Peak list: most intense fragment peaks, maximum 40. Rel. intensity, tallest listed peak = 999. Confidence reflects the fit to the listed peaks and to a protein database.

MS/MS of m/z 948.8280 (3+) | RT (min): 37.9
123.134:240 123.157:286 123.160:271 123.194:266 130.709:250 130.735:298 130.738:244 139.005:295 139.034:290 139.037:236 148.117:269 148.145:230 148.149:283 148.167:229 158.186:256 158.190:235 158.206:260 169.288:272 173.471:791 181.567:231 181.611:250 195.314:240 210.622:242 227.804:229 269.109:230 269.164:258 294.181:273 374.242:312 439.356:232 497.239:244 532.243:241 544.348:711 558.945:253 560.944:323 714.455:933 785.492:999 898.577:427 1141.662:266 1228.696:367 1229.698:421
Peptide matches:
1. GENTLEAGTPASFEVLSNEIAGLGLNLK	high, 90%
Modifications: none; Molecular formula: C124H202N32O44; Intensity explained: 37%; Neutral mass: 2843.462 Da; Stretches of unproven order: G1-L16, N18-E19, G22-L23, G24-L25, N26-K28
Peak assignments:
- 374.242: y3
- 497.239: b5-H2O
- 532.243: int PASFE
- 544.348: y5
- 714.455: y7
- 785.492: y8
- 898.577: y9
- 1141.662: y11
- 1228.696: y12
- 1229.698: y12 13C

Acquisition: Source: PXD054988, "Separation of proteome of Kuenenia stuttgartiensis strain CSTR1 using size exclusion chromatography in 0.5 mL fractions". Species: Candidatus Kuenenia stuttgartensis. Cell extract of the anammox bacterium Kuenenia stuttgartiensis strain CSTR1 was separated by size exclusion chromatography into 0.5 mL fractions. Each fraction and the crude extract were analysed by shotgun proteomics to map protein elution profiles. Digestion of the proteins employed trypsin. Recorded with HCD fragmentation (instrument: Orbitrap Fusion).